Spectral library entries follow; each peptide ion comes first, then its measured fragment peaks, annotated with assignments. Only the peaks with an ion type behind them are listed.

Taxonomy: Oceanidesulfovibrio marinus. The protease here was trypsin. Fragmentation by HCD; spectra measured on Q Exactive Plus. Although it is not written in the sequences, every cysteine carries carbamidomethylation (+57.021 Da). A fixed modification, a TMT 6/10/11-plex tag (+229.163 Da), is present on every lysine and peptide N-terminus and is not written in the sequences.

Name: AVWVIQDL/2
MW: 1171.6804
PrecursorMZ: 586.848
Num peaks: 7
132.102 14 y1
159.091 22 immonium W
230.170 100 cleaved tag
357.176 31 y3-H2O
400.275 18 b2
685.424 69 b4
798.509 17 b5
Chance of being right: 95%

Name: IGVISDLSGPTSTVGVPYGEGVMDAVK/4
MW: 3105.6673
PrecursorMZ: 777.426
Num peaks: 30
104.053 8 immonium M
171.112 12 internal AV
199.107 10 internal PT
230.169 12 cleaved tag
233.128 18 internal PY-CO
238.118 7 internal GPT-H2O
244.092 8 internal GEG
247.074 9 internal MD
256.128 12 internal GPT
261.122 15 internal PY
318.144 10 internal PYG
343.160 8 internal SGPT
376.274 100 y1
447.186 20 internal PYGE
475.343 58 y2
499.342 14 b3
504.208 14 internal PYGEG
546.380 39 y3
603.275 12 internal PYGEGV
612.426 16 b4
661.408 44 y4
697.861 39 y11²⁺
792.446 49 y5
814.485 34 b6
927.568 26 b7
948.536 10 y7
1014.602 29 b8
1053.612 7 b9-H2O
1071.622 31 b9
1394.719 7 y11
Chance of being right: 99%

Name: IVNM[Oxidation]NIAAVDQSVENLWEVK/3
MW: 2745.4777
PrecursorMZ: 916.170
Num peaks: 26
159.091 8 immonium W
230.170 15 cleaved tag
244.092 19 internal DQ
313.113 17 internal DQS-H2O
331.124 8 internal DQS
343.160 11 internal VDQ
343.253 8 b1
357.176 12 internal ENL
376.275 100 y1
430.192 7 internal VDQS
442.322 11 b2
475.343 63 y2
556.364 7 b3
604.385 57 y3
703.399 5 b4
790.464 73 y4
817.441 17 b5
903.547 12 y5
930.526 21 b6
1001.563 20 b7
1017.590 15 y6
1072.600 25 b8
1146.633 15 y7
1171.667 22 b9
1245.700 5 y8
1286.695 7 b10
Chance of being right: 99%